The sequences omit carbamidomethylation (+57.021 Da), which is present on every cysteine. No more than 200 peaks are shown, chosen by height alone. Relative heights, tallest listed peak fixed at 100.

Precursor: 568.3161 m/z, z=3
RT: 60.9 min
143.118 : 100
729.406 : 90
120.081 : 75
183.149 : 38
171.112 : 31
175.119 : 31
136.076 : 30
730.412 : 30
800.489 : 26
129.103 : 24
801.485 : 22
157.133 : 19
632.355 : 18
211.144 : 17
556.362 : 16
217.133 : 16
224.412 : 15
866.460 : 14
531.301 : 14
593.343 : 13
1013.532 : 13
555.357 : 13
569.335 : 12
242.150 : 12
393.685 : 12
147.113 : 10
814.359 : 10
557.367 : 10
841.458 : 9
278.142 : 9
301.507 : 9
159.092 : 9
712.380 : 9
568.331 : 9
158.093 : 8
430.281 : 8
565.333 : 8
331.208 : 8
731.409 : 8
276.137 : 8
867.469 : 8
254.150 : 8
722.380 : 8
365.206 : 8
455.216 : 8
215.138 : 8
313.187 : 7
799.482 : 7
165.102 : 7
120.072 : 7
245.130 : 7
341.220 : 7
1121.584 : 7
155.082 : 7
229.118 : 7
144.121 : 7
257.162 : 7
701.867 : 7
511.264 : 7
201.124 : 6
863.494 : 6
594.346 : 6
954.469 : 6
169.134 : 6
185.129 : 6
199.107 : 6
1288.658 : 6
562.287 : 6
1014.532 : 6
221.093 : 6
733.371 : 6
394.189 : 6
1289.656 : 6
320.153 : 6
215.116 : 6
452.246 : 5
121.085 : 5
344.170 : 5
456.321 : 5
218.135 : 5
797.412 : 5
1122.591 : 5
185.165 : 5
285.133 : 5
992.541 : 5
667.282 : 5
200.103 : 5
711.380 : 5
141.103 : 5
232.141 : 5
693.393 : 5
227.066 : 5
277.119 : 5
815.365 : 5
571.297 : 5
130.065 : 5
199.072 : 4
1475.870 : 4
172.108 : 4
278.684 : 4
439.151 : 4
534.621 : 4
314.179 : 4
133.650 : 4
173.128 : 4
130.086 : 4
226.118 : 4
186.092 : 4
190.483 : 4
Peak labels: y1 at 175.119, y2 at 232.141, y3 at 331.208, y4 at 430.281, y5 at 593.343, y6 at 722.380, y8 at 954.469, y13^2 at 711.380, b2 at 185.129, y1-NH3 at 158.093, y2-NH3 at 215.116, y3-NH3 at 314.179, a2 at 157.133, Y immonium at 136.076, y5 M+1 at 594.346
Candidates:
1) ALPPGSIITMEYVVGR [90%]
Cleavages seen: 9 of 15 | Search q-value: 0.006 | Residues the ladder does not order: A1-L2, P4-I8, T9-M10

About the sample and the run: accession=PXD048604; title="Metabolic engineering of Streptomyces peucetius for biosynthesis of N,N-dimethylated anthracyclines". Organism of origin: Streptomyces peucetius subsp. caesius. Digested with trypsin. The spectra come from Q Exactive HF, and fragmentation was by HCD.